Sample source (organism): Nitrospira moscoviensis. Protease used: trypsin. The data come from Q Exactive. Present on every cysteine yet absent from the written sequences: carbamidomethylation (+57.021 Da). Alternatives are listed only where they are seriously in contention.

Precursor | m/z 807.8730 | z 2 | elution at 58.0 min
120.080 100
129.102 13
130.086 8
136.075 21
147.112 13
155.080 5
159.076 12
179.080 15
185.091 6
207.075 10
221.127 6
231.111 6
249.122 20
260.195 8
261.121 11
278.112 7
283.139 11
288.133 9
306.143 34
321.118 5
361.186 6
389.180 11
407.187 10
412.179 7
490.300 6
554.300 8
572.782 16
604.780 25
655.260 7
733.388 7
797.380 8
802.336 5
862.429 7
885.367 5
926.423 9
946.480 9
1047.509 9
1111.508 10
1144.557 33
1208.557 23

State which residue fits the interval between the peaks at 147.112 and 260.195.
The match is leucine or isoleucine (L/I): gap 113.083, residue mass 113.084.

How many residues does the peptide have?
A total of 14 residues.

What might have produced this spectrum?
TGFTPGQENEFM[Oxidation]IK
ID confidence: 99%

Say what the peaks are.
120.080  imm. F
129.102  y1-H2O+
130.086  y1-NH3+
147.112  y1+
155.080  internal-PG
159.076  b2+
221.127  internal-FT-CO
231.111  internal-FT-H2O
249.122  internal-FT
260.195  y2+
283.139  internal-PGQ
288.133  b3-H2O+
306.143  b3+
389.180  b4-H2O+
407.187  b4+
412.179  internal-PGQE
490.300  y4-CH4SO+
554.300  y4+
572.782  y10-CH4SO++
604.780  y10++
733.388  y6-CH4SO+
797.380  y6+
862.429  y7-CH4SO+
926.423  y7+
1047.509  y9-CH4SO+
1111.508  y9+
1144.557  y10-CH4SO+
1208.557  y10+

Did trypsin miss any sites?
Missed sites: 0.

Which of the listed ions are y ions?
y1, y2, y4, y6, y7, y9 and y10.

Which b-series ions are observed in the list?
b2, b3 and b4.